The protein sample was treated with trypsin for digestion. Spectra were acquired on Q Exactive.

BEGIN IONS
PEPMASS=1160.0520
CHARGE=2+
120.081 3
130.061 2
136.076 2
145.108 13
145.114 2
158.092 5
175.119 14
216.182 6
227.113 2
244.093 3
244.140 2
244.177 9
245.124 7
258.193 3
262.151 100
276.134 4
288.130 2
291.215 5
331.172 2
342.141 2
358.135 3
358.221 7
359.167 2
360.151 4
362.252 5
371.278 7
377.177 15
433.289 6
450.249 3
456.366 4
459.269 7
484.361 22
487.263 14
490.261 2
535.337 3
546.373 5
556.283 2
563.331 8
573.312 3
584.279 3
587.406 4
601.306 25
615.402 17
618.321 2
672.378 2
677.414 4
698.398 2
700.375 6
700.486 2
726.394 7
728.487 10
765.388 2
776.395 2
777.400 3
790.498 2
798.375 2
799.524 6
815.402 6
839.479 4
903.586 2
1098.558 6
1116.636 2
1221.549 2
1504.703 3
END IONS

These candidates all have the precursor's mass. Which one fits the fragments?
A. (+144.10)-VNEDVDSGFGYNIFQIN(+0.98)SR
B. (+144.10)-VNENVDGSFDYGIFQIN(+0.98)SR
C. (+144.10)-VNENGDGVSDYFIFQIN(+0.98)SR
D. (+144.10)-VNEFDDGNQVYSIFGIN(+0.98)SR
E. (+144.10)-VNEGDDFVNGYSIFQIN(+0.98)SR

Which one? B, (+144.10)-VNENVDGSFDYGIFQIN(+0.98)SR. Matched ions (b and y): 9 for A, 15 for B, 10 for C, 7 for D and 9 for E.

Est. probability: 0.99
Identified fragments:
y1 175.119
y2 262.151
y3 377.177
y4 490.261
y5 618.321
y6 765.388
y9 1098.558
y13 1504.703
b1 244.177
b2 358.221
b3 487.263
b4 601.306
b5 700.375
b6 815.402
b10 1221.549
y1-NH3 158.092
y2-H2O 244.140
y2-NH3 245.124
y3-H2O 359.167
y3-NH3 360.151
b4-NH3 584.279
b6-NH3 798.375
a1 216.182
a3 459.269
a4 573.312
a5 672.378
int(NE) 244.093
int(FQ) 276.134
int(NEN) 358.135
immonium F 120.081
immonium Y 136.076
intact tag 145.108